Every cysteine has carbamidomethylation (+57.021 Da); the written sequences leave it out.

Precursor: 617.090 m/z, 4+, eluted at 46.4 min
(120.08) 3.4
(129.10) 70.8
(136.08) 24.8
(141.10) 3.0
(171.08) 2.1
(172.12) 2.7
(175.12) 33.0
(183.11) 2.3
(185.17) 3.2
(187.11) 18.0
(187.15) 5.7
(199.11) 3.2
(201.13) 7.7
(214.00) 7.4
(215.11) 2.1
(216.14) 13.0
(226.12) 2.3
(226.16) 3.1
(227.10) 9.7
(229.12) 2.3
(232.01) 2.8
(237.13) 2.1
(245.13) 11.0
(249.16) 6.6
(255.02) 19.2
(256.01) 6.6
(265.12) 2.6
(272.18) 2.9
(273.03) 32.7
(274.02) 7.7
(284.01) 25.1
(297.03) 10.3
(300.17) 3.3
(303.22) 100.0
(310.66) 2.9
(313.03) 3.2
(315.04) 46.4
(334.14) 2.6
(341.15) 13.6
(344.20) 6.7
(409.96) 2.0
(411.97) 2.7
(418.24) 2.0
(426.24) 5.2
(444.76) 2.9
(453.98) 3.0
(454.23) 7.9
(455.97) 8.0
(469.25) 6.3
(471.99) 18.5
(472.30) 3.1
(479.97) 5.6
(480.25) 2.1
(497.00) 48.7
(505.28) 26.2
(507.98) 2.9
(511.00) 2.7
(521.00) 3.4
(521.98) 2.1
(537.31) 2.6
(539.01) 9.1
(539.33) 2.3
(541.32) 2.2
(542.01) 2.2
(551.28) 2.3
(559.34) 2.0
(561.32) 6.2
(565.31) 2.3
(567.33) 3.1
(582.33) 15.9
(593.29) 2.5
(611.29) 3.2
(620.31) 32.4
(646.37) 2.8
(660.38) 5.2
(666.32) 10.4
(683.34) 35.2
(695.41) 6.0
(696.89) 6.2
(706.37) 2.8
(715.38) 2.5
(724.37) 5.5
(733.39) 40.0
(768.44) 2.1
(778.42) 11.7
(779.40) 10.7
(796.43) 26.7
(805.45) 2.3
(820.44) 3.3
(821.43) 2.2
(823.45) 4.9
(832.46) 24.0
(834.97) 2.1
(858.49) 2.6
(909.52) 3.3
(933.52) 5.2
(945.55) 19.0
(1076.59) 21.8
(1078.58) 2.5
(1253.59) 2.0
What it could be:
1. [Acetyl]-RGANPLAIDLLGRMLVLDSDQR (toss-up)
Neutral mass: 2464.331 Da
Interpreted peaks: 175.12 -> y1 | 418.24 -> b8++ | 695.41 -> b13++ | 858.49 -> b16-NH3++

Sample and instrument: Sample from Homo sapiens. The peptide ions were fragmented by HCD.